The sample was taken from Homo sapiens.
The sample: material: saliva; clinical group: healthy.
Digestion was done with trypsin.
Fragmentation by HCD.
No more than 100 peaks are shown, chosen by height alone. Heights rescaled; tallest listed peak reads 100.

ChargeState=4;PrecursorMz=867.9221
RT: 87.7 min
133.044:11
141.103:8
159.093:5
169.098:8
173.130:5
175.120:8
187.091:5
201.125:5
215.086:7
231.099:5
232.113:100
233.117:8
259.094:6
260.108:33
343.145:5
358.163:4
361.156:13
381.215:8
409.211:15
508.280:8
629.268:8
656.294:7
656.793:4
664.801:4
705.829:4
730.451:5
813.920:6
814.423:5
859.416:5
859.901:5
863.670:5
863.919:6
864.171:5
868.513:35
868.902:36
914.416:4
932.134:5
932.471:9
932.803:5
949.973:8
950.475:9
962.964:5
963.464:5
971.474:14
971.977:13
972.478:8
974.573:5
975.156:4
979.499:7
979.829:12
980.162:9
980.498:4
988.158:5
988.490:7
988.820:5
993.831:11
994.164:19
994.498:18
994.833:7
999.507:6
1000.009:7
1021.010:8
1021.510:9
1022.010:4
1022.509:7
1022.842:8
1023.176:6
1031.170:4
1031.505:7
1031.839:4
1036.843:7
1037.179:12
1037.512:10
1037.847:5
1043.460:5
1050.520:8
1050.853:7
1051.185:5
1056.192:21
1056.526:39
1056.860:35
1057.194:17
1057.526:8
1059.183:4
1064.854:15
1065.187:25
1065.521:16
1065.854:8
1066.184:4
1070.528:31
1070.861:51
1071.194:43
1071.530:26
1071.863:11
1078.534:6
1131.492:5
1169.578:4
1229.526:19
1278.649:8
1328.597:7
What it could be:
#1 C(cam)VTEGQGDRQPTVVGEEWVDDHSR(cit)ETVILR, 99%
Chemical formula: C145H230N44O53S
Error: +6.3 ppm
Matched intensity: 39%
Backbone bonds with an ion: 11 of 29
Measured neutral mass: 3467.659 Da
Ion assignments: a1 133.04, imm. W 159.09, int(VT-CO) 173.13, y1 175.12, int(VT) 201.13, int(TE) 231.10, a2 232.11, a2 isotope 233.12, int(EE) 259.09, b2 260.11, b3-H2O 343.15, b3 361.16, b12-H2O++ 656.29, b12-H2O++ isotope 656.79, b13-H2O++ 705.83, y6 730.45, y13++ 813.92, y13++ isotope 814.42, prec-NH3++++ 863.67, prec-NH3++++ isotope 863.92, prec-NH3++++ 2nd isotope 864.17, y24+++ 932.13, y24+++ isotope 932.47, y24+++ 2nd isotope 932.80, y16-NH3++ 962.96, y16-NH3++ isotope 963.46, y16++ 971.47, y16++ isotope 971.98, y16++ 2nd isotope 972.48, y8 974.57, y26+++ 993.83, y26+++ isotope 994.16, y26+++ 2nd isotope 994.50, y26+++ 3rd isotope 994.83, y17++ 1021.01, y17++ isotope 1021.51, y17++ 2nd isotope 1022.01, y17++ 3rd isotope 1022.51, y27+++ 1036.84, y27+++ isotope 1037.18, y27+++ 2nd isotope 1037.51, y27+++ 3rd isotope 1037.85, b10 1131.49